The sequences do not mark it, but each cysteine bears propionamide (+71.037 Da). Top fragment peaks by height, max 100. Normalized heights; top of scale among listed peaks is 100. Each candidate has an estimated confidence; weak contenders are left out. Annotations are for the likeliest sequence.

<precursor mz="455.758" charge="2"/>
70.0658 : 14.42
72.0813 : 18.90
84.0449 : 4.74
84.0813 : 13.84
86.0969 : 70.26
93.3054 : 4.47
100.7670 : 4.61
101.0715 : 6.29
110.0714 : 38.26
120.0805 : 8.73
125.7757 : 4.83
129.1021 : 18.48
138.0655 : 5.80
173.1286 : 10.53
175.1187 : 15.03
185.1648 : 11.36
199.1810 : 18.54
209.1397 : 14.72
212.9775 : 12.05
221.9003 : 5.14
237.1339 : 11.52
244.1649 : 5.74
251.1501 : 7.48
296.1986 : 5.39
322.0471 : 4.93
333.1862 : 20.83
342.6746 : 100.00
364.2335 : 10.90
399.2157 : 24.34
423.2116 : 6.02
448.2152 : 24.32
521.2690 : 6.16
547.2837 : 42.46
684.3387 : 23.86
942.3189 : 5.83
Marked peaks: 175.1187 (y1 +R), 333.1862 (y3 +SA), 448.2152 (y4 +D), 547.2837 (y5 +V), 684.3387 (y6 +H), 342.6746 (y6(2+)), 399.2157 (y7(2+) +L), 364.2335 (b3 +ILH), 199.1810 (a2), 209.1397 (internal HV-CO), 237.1339 (internal HV), 251.1501 (internal LH), 72.0813 (imm. V), 86.0969 (imm. L/I), 110.0714 (imm. H)
Proposed sequence: ILHVDSAR
Estimated probability: 99%
Other candidates: none found
PTMs: none | Monoisotopic mass: 909.5032 Da | Bond coverage: 6 of 7 | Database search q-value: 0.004 | Source protein: Peroxisomal biosis factor 11 gamma (PEX11G, F1MTQ5) | Protein positions: 117-124 | Organism: Bos taurus

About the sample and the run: Species of origin: Bos taurus. Conditions of this sample: strain: German Holstein; material: kidney cortex and medulla; medium: total mixed ration, 15% crude protein. Peptides were produced with trypsin as the protease. For these measurements the instrument was Q Exactive HF.